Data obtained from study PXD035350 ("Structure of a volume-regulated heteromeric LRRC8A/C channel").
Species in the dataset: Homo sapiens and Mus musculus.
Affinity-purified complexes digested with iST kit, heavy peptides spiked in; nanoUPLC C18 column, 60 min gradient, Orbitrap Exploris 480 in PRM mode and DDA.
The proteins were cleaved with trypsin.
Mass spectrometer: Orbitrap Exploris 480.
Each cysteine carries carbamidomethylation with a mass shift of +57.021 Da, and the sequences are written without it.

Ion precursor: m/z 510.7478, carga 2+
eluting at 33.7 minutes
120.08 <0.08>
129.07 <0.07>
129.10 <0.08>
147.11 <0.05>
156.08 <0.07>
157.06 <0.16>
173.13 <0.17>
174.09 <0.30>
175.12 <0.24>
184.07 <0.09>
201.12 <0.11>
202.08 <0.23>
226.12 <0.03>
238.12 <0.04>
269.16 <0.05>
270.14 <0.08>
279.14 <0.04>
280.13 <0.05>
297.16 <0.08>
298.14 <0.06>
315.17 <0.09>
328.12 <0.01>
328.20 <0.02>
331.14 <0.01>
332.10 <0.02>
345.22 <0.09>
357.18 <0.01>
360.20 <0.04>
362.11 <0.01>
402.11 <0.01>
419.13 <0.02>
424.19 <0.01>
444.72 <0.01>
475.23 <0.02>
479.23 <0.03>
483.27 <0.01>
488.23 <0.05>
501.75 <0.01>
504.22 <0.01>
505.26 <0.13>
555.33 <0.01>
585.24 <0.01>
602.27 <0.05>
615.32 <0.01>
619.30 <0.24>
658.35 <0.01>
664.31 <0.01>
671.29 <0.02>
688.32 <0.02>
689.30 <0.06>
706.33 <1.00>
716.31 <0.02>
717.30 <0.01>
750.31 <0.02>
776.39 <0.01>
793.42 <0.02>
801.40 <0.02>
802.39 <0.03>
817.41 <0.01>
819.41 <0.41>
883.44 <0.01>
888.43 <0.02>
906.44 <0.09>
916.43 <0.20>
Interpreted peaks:
  175.12 y1
  345.22 y3
  505.26 y4
  619.30 y5
  706.33 y6
  819.41 y7
  906.44 y8
  202.08 b2
  315.17 b3
  328.20 y3-NH3
  488.23 y4-NH3
  602.27 y5-NH3
  688.32 y6-H2O
  689.30 y6-NH3
  801.40 y7-H2O
  802.39 y7-NH3
  888.43 y8-H2O
  444.72 y8-H2O^2
  184.07 b2-H2O
  297.16 b3-H2O
  298.14 b3-NH3
  174.09 a2
  501.75 prec-H2O^2
  173.13 internal SL-CO
  201.12 internal SL
  331.14 internal CGI
  332.10 internal NCG
  362.11 internal SNC
  419.13 internal SNCG
Ranked matches:
  NSLSNCGIR | high
Modifications: only the fixed ones
Elemental formula: C39H69N15O15S
Calculated monoisotopic mass: 1019.4818 Da
Mass error: -0.8 ppm
Bond coverage: 7 of 8
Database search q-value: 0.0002
Precursor neutral mass: 1019.481 Da
Residues the ladder does not order: G7-I8